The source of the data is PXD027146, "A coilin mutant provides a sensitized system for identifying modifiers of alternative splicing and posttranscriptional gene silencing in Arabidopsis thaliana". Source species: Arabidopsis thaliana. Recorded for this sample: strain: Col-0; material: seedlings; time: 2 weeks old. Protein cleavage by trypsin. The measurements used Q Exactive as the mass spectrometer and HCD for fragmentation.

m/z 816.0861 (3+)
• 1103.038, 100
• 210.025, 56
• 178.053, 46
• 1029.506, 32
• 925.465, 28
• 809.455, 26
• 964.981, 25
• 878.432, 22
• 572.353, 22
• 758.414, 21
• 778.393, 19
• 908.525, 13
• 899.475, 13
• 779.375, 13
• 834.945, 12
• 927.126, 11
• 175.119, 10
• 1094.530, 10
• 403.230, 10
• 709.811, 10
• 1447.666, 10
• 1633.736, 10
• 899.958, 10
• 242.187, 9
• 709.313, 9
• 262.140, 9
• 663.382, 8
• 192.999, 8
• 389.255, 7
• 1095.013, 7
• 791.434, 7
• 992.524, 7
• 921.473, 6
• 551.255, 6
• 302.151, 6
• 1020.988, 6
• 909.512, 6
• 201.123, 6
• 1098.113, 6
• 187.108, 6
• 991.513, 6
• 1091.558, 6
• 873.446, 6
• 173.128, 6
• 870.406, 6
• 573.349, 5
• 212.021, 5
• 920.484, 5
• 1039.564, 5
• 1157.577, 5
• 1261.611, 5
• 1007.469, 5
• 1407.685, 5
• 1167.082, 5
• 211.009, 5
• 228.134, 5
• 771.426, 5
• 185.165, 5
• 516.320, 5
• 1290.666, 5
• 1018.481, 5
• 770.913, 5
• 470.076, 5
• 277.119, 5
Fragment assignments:
175.119: y(1)
228.134: NL internal
242.187: b(2)
277.119: FE internal
389.255: b(3)
572.353: y(5)
758.414: y(7)
770.913: y(14)^2
778.393: b(6)
834.945: y(15)^2
873.446: y(8)
899.475: y(16)^2
964.981: y(17)^2
1020.988: y(18)-17^2
1029.506: y(18)^2
1094.530: y(19)-17^2
1103.038: y(19)^2
1157.577: y(11)
1167.082: y(20)^2
Best candidate: IKFEMEQNLRQGVDADINGLR [0.99]
Modified residues: none; Chemical formula: C104H172N32O34S; Calculated mass: 2445.2434 Da; Precursor mass error: -2.8 ppm; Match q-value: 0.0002; Source protein: Keratin, type I cytoskeletal 9 (KRT9, P35527); Species: Homo sapiens; Neutral mass: 2445.236 Da; Residues whose order the peaks leave open: N8-R10, Q11-V13, A15-D16, I17-L20